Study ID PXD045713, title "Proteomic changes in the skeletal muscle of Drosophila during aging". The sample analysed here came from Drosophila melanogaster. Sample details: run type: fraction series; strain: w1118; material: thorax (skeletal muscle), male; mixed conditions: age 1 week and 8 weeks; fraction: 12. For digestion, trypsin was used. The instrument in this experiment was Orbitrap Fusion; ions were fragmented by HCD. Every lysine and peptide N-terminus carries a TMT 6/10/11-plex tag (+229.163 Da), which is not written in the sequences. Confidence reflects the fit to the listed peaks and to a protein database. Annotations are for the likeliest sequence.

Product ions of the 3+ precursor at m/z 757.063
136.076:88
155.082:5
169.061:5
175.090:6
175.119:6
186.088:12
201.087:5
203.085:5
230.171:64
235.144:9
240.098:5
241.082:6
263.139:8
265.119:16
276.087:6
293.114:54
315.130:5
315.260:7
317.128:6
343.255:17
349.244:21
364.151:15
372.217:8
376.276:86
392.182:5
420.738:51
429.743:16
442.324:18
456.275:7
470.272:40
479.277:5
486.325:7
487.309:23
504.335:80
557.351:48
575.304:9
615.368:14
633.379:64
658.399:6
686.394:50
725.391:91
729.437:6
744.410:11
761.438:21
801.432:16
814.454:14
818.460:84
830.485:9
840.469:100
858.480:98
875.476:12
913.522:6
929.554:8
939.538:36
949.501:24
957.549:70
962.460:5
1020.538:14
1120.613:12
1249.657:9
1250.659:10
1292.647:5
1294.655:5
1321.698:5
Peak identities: immonium Y (136.076); internal AM-CO (175.090); internal GQ (186.088); internal EA (201.087); internal AM (203.085); cleaved tag (230.171); internal VY-CO (235.144); internal VY (263.139); internal YE-CO (265.119); internal YE (293.114); internal GQE (315.130); a1 (315.260); internal MGQ (317.128); b1 (343.255); internal YEA (364.151); y4-H2O++ (372.217); y1 (376.276); internal VYE (392.182); b2 (442.324); y2-H2O (486.325); y2-NH3 (487.309); y2 (504.335); b3 (557.351); y3-H2O (615.368); y3 (633.379); a4 (658.399); b4 (686.394); y4-NH3 (744.410); y4 (761.438); y5-NH3 (801.432); y5 (818.460); a6 (830.485); b6-H2O (840.469); b6 (858.480); a7 (929.554); b7-H2O (939.538); y6 (949.501); b7 (957.549); y7 (1020.538); b8 (1120.613); b9 (1249.657); b9 iso1 (1250.659)
Likeliest peptide: LVDEATVYEAMGQEQK [secure]
Formula: C93[13C]8H163N21[15N]2O33S
Monoisotopic mass: 2268.1713 Da
Source protein: Titin (sls, Q9I7U4)
Precursor neutral mass: 2268.167 Da
Residues whose order the peaks leave open: A5-T6